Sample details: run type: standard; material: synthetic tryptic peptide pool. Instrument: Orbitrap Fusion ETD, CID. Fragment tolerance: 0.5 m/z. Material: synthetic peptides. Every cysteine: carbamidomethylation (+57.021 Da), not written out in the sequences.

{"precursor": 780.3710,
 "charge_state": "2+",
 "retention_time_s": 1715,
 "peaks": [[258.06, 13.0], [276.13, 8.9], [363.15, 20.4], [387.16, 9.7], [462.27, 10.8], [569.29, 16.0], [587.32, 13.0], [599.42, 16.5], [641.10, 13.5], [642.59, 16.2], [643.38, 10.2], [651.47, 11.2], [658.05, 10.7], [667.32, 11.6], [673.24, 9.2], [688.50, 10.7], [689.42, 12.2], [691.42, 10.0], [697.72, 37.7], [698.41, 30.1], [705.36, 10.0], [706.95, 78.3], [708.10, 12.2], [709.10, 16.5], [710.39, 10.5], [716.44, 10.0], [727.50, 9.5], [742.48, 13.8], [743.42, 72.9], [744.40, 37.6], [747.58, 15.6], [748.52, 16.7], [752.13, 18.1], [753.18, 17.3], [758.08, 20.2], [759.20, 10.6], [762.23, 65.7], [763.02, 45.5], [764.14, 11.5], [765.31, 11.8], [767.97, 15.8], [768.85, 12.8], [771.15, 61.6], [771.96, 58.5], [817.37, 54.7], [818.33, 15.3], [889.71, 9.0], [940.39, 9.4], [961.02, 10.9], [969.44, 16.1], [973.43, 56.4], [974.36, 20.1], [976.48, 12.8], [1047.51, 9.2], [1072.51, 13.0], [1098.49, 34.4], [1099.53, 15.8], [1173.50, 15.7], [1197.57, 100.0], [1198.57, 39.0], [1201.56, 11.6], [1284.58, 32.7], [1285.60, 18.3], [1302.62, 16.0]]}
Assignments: 276.13 -> y2; 363.15 -> y3; 462.27 -> y4; 817.37 -> y7; 973.43 -> y8; 1072.51 -> y9; 1173.50 -> y10; 1302.62 -> y11; 258.06 -> b2; 387.16 -> b3; 743.42 -> b6; 969.44 -> b8; 1098.49 -> b9; 1197.57 -> b10; 599.42 -> b10(2+); 1284.58 -> b11; 706.95 -> b12(2+); 569.29 -> b5-H2O; 587.32 -> b5 or y10(2+); 771.15 -> precursor-H2O(2+); 744.40 -> b6 M+1; 818.33 -> y7 M+1; 974.36 -> y8 M+1; 1099.53 -> b9 M+1; 1198.57 -> b10 M+1
Candidates, best first: {"WAETVRPEEVSQE": "very strong"}
Modifications: none
Molecular formula: C67H102N18O25
Monoisotopic mass: 1558.7264 Da
Mass error: +0.7 ppm
Explained intensity: 54%
Bond coverage: 10 of 12
Observed mass: 1558.727 Da
Cleavage: one end was not made by the enzyme